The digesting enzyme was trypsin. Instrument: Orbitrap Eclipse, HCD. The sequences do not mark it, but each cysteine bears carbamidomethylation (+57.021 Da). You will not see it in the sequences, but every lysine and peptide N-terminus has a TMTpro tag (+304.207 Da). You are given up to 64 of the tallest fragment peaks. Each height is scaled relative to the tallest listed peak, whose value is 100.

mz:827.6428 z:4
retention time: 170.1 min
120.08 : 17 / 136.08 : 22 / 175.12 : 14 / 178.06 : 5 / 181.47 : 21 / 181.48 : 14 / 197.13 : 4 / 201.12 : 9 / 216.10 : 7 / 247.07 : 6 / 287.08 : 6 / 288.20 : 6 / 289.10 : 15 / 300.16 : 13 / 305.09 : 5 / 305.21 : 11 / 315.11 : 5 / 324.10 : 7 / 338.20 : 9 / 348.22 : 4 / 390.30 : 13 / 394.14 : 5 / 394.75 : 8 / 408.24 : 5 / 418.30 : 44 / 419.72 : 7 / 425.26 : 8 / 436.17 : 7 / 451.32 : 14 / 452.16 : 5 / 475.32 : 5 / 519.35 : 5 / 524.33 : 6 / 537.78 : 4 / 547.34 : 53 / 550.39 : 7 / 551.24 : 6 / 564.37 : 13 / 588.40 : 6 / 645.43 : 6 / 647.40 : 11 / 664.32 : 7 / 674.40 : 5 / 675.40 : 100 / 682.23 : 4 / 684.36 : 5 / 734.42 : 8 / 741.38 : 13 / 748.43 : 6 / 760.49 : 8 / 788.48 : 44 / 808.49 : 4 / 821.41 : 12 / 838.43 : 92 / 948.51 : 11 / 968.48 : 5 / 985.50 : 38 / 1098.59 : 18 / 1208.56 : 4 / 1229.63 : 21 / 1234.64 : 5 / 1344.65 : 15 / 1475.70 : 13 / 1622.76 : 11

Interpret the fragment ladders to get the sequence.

Precursor m/z 827.6428 at 4+ works out to 3306.542 Da neutral mass.

The y ions, taken from the C-terminus, build up from water plus a proton (19.018):
y1 175.12: +156.10 = R
y2 288.20: +113.08 = L/I
y3 425.26: +137.06 = H
y4 524.33: +99.07 = V
y5 684.36: +160.03 = C(+57.02)
y6 741.38: +57.02 = G
y7 838.43: +97.05 = P
y8 985.50: +147.07 = F
y9 1098.59: +113.09 = L/I
y10 1229.63: +131.04 = M
y11 1344.65: +115.02 = D
y12 1475.70: +131.05 = M
y13 1622.76: +147.06 = F
Last y -> MH+ (whole peptide): 1684.79 = a gap of unknown composition

b series (read from the N-terminus; start 1.007, a proton):
b1 418.30: +417.29 = L/I with the terminal +304.21
b2 547.34: +129.04 = E
b3 675.40: +128.06 = Q
b4 788.48: +113.08 = L/I
b5 948.51: +160.03 = C(+57.02)
b? 1234.64: +286.13 = a gap of unknown composition

Between the cleavages of b 1234.64 and y 1622.76, by the precursor mass: 451.16 = a gap of unknown composition

Combined: LEQLC[gap 286.13][gap 451.16]FMDMLFPGCVHLR. These steps give only the mass of each gap. Read L as L or I.

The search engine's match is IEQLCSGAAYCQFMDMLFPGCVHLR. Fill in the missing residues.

SGAA weighs 286.128, for the gap of 286.13.
YC(+57.02)Q weighs 451.153, for the gap of 451.16.
Its calculated mass is 3306.544 Da, and the precursor gives 3306.542.

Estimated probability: 99%
Fragment ions: 675.40 -> b3, 838.43 -> y7, 547.34 -> b2, 788.48 -> b4, 418.30 -> b1, 985.50 -> y8, 136.08 -> imm. Y, 1229.63 -> y10, 1098.59 -> y9, 120.08 -> imm. F, 289.10 -> internal-CQ, 1344.65 -> y11, 175.12 -> y1, 741.38 -> y6, 1475.70 -> y12, 390.30 -> a1, 821.41 -> y7-NH3, 948.51 -> b5, 305.21 -> tag ion, 1622.76 -> y13, 647.40 -> a3, 425.26 -> y3, 760.49 -> a4, 216.10 -> internal-SGA, 324.10 -> internal-YC, 436.17 -> internal-CQF, 419.72 -> y7^2, 664.32 -> y11-NH3^2, 524.33 -> y4, 287.08 -> internal-CSG-H2O, 551.24 -> internal-PGCVH, 288.20 -> y2, 247.07 -> internal-MD, 408.24 -> y3-NH3, 968.48 -> y8-NH3, 519.35 -> a2, 315.11 -> internal-PGC, 394.14 -> internal-FMD, 452.16 -> internal-YCQ, 1234.64 -> b9, 305.09 -> internal-CSG, 684.36 -> y5